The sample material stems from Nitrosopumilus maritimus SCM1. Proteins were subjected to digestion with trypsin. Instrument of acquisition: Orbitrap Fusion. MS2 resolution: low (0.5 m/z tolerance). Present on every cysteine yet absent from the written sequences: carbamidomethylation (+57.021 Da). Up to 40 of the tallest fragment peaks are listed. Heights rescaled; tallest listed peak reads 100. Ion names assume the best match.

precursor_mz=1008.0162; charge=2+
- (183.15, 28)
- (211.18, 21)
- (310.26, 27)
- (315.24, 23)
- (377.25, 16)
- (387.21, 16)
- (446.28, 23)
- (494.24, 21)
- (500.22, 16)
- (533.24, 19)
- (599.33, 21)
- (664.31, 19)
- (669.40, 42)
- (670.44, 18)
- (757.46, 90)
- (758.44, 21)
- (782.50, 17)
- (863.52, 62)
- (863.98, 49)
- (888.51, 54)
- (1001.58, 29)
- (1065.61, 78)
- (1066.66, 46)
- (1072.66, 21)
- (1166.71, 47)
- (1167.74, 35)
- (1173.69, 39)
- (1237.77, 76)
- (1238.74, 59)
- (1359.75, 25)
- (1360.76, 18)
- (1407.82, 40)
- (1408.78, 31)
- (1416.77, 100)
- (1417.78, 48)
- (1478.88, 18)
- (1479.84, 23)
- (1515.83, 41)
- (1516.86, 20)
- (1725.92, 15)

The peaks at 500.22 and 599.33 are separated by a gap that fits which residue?
Gap of 99.11 observed, consistent with residue mass 99.07 for valine (V).

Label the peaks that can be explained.
- 315.24: y3-H2O
- 387.21: b4
- 446.28: y4
- 500.22: b5
- 599.33: b6
- 757.46: y7
- 758.44: y7 iso1
- 863.52: y17++
- 888.51: y8
- 1001.58: y9
- 1072.66: y10
- 1173.69: y11
- 1359.75: y13
- 1360.76: y13 iso1
- 1416.77: y14
- 1417.78: y14 iso1
- 1515.83: y15
- 1516.86: y15 iso1
- 1725.92: y17

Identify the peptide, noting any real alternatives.
SAMPIVGGETAIMPDVIEGK (firm, 99%)